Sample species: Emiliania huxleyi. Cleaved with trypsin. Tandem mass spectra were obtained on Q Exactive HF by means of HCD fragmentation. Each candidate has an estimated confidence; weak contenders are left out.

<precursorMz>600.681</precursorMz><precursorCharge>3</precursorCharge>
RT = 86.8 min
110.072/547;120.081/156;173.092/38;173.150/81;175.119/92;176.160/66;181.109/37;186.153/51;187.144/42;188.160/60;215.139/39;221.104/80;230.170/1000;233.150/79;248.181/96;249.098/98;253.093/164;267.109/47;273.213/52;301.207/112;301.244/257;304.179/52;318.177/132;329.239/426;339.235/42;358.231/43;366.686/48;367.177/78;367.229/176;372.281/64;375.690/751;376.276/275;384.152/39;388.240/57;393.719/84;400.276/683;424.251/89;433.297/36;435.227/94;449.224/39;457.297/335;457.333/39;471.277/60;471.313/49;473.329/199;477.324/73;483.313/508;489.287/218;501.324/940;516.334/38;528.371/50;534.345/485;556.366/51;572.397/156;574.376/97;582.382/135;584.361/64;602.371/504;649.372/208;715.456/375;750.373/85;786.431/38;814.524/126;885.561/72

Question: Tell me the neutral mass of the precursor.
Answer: 1799.021 Da = 3 × (m/z − 1.00728).

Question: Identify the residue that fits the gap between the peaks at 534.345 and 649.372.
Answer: The interval measures 115.027 and matches aspartate (D), residue mass 115.027.

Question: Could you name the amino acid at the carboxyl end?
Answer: Lysine, symbol K.

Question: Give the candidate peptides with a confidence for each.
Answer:
  [TMT6plex]-ASTLLVAEHDGTK[TMT6plex]: high, 99%

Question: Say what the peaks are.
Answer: 110.072: immonium H, 230.170: cleaved tag, 273.213: a1, 301.207: b1, 376.276: y1, 388.240: b2, 393.719: y5^2, 471.277: b3-H2O, 477.324: y2, 489.287: b3, 516.334: y3-H2O, 534.345: y3, 574.376: a4, 584.361: b4-H2O, 602.371: b4, 649.372: y4, 715.456: b5, 786.431: y5, 814.524: b6, 885.561: b7

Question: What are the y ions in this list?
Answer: y1, y2, y3, y4 and y5.

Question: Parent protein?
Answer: Electron transfer flavoprotein subunit alpha (EMIHUDRAFT_441629, R1DED1), residues 22 to 34; the same sequence is also encoded elsewhere (other genes: 1).

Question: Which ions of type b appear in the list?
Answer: b1, b2, b3, b4, b5, b6 and b7.